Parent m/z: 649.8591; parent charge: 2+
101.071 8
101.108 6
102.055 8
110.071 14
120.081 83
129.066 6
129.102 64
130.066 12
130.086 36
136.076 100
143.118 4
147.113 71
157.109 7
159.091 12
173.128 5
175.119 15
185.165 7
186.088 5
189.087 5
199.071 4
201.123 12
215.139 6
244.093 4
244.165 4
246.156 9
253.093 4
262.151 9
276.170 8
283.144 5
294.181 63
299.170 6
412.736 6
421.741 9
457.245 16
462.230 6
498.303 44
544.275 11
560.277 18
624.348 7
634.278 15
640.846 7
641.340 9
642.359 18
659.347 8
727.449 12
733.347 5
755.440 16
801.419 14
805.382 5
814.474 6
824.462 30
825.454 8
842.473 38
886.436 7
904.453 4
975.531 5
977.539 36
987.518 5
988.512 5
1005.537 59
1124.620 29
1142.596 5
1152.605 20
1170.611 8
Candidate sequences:
  RLIDGSISYFK	very strong, 99%
PTMs: none | Monoisotopic mass: 1297.7030 Da | Precursor error: +0.5 ppm | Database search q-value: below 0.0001 | Taxon: Arabidopsis thaliana | Neutral mass: 1297.704 Da
Peaks accounted for:
101.071 8 ?
101.108 6 Imm-K
102.055 8 ?
110.071 14 ?
120.081 83 Imm-F
129.066 6 ?
129.102 64 y_1-H2O
130.066 12 ?
130.086 36 y_1-NH3
136.076 100 Imm-Y
143.118 4 ?
147.113 71 y_1
157.109 7 ?
159.091 12 ?
173.128 5 SI-CO internal
175.119 15 ?
185.165 7 ?
186.088 5 ?
189.087 5 ?
199.071 4 ?
201.123 12 SI internal
215.139 6 ?
244.093 4 ?
244.165 4 ?
246.156 9 ?
253.093 4 ?
262.151 9 ?
276.170 8 y_2-H2O
283.144 5 ?
294.181 63 y_2
299.170 6 ?
412.736 6 b_8-H2O²⁺
421.741 9 b_8²⁺
457.245 16 y_3
462.230 6 ?
498.303 44 b_4
544.275 11 y_4
560.277 18 ?
624.348 7 b_6-H2O
634.278 15 ?
640.846 7 prec-H2O²⁺
641.340 9 prec-NH3²⁺
642.359 18 b_6
659.347 8 ?
727.449 12 a_7
733.347 5 ?
755.440 16 b_7
801.419 14 y_7
805.382 5 ?
814.474 6 a_8
824.462 30 b_8-H2O
825.454 8 b_8-NH3
842.473 38 b_8
886.436 7 ?
904.453 4 ?
975.531 5 ?
977.539 36 a_9
987.518 5 b_9-H2O
988.512 5 b_9-NH3
1005.537 59 b_9
1124.620 29 ?
1142.596 5 ?
1152.605 20 b_10
1170.611 8 ?

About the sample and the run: The sample is from Arabidopsis thaliana. Sample conditions: material: seedlings; time: 8 days growth, 6 h biotin labelling; medium: liquid medium; extract: streptavidin-purified biotinylated proteins, on-bead trypsin digest. Protease: trypsin. Acquisition instrument: Q Exactive Plus.